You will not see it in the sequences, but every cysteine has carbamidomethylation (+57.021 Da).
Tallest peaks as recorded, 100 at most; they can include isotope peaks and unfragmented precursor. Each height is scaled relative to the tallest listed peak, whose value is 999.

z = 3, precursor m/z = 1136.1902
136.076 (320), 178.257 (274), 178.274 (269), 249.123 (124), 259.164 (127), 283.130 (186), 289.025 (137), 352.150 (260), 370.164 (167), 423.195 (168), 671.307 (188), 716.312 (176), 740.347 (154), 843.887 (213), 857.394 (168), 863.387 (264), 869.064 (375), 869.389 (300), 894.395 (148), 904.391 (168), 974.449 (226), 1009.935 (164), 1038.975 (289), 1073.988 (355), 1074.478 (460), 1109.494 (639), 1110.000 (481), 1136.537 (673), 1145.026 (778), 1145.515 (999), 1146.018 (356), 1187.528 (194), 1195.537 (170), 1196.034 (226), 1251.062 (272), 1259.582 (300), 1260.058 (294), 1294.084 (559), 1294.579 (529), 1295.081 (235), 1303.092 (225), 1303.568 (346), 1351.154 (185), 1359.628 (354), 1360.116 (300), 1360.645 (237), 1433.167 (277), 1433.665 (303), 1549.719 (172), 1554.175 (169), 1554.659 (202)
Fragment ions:
y2 283.13
y3 370.16
b9 974.45
b14 1549.72
b15²⁺ 843.89
b16²⁺ 894.40
b19²⁺ 1009.94
b21²⁺ 1073.99
b22²⁺ 1109.49
b23²⁺ 1145.03
b24²⁺ 1195.54
b25²⁺ 1259.58
b26²⁺ 1303.09
b27²⁺ 1359.63
b28²⁺ 1433.17
y3-H2O 352.15
y4-H2O 423.20
y6-H2O 671.31
b25-NH3²⁺ 1251.06
b26-H2O²⁺ 1294.08
int(FT) 249.12
imm(Y) 136.08
b22²⁺ isotope 1110.00
b24²⁺ isotope 1196.03
b26-H2O²⁺ isotope 1294.58
b26-H2O²⁺ 2nd isotope 1295.08
b28²⁺ isotope 1433.67
Best hit: RAMANCQAAQGQYVHTGSSGAAATQSLFTASYT (90%)
Modified residues: only the fixed ones
Elemental formula: C142H220N44O50S2
Matched intensity: 53%
Source protein: Fructose-bisphosphate aldolase B (Aldob, Q91Y97)
Organism: Mus musculus
Precursor neutral mass: 3405.549 Da
Residues the ladder does not order: R1-A9, Q10-V14, G17-S19, G20-A21, T29-A30, Y32-T33

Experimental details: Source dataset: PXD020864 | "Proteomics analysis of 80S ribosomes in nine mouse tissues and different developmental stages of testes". The origin of the sample is Mus musculus. The study profiles the protein composition of 80S monosomes purified from nine adult mouse tissues to look for tissue-specific ribosome heterogeneity. It also profiles testes at 1, 2, 3 and 4 weeks after birth to follow ribosome composition during testis development. The sample: material: kidney; time: adult; extract: 80S ribosome (monosome) proteins. Protein digestion was performed with trypsin. Fragmentation was carried out by HCD, with Orbitrap Fusion Lumos as the instrument.